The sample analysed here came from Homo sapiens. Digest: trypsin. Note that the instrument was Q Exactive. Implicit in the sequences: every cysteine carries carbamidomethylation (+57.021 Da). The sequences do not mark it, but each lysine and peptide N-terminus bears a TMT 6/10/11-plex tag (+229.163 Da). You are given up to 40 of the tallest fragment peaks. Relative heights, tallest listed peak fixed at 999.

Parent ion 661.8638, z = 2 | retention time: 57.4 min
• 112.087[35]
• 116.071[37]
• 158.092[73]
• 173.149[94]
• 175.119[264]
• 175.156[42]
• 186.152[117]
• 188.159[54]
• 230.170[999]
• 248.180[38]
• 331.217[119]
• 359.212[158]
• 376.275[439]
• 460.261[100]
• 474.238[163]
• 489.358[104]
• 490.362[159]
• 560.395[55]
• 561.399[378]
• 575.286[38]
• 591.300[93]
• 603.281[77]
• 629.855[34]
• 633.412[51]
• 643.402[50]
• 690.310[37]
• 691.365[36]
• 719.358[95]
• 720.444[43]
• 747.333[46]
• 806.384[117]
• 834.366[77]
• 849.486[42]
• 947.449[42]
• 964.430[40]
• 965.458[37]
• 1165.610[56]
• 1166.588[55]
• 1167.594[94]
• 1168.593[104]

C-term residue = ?
K (lysine).

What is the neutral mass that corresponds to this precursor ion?
1321.713 Da; that is (m/z − 1.00728) times 2.

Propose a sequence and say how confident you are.
EDESGSLK
Probability correct: 99%
Not ruled out: none in contention

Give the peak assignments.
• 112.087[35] ?
• 116.071[37] ?
• 158.092[73] ?
• 173.149[94] ?
• 175.119[264] ?
• 175.156[42] ?
• 186.152[117] ?
• 188.159[54] ?
• 230.170[999] whole tag
• 248.180[38] ?
• 331.217[119] a1
• 359.212[158] b1
• 376.275[439] y1
• 460.261[100] ?
• 474.238[163] b2
• 489.358[104] y2
• 490.362[159] ?
• 560.395[55] ?
• 561.399[378] ?
• 575.286[38] a3
• 591.300[93] ?
• 603.281[77] b3
• 629.855[34] ?
• 633.412[51] y4
• 643.402[50] ?
• 690.310[37] b4
• 691.365[36] ?
• 719.358[95] ?
• 720.444[43] y5
• 747.333[46] b5
• 806.384[117] ?
• 834.366[77] b6
• 849.486[42] y6
• 947.449[42] b7
• 964.430[40] ?
• 965.458[37] ?
• 1165.610[56] ?
• 1166.588[55] ?
• 1167.594[94] ?
• 1168.593[104] ?

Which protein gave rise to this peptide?
General transcription factor IIH subunit 2-like protein (GTF2H2C, Q6P1K8), residues 24 to 31; the same sequence is also encoded elsewhere (other genes: 1).

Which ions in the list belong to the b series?
b1, b2, b3, b4, b5, b6 and b7.

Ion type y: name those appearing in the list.
y1, y2, y4, y5 and y6.

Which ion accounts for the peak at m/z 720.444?
That's y5 at m/z 720.444, in other words the last 5 residues (SGSLK), charge 1+.